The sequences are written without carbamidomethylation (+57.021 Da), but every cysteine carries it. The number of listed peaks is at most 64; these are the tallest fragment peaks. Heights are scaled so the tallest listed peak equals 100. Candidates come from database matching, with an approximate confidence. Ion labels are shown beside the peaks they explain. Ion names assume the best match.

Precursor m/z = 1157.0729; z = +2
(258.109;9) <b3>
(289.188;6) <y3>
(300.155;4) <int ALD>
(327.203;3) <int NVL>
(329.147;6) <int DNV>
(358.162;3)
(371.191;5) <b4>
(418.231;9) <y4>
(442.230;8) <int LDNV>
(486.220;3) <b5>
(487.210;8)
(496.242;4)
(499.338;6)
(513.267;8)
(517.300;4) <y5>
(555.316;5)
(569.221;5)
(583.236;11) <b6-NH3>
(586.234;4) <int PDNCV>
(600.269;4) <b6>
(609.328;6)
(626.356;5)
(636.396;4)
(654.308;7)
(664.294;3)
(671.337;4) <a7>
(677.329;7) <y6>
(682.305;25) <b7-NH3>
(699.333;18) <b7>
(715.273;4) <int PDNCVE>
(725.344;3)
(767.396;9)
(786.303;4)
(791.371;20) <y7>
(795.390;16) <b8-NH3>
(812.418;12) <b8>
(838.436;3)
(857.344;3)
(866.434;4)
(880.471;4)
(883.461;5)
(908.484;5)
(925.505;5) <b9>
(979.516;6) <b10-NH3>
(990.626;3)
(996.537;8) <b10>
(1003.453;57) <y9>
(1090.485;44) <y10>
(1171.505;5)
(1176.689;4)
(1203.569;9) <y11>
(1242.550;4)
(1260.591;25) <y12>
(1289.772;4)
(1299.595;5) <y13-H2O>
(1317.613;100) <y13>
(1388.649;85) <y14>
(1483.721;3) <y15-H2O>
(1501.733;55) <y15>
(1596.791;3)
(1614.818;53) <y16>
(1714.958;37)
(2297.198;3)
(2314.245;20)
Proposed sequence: GEALDNVLLAGGLSPDNCVEAAK [secure]
Mods: only the fixed ones
Molecular formula: C97H161N27O36S
Calculated monoisotopic mass: 2312.1318 Da
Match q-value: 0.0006

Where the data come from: Taxon: Enterobacter cloacae. Sample conditions: strain: ATCC 23355; material: cell lysate; extract: streptavidin enrichment of click-labelled proteins. The protein sample was treated with trypsin for digestion. Spectra were acquired on Q Exactive Plus. Where isotope peaks gave a fragment's charge, it was converted to its singly charged m/z.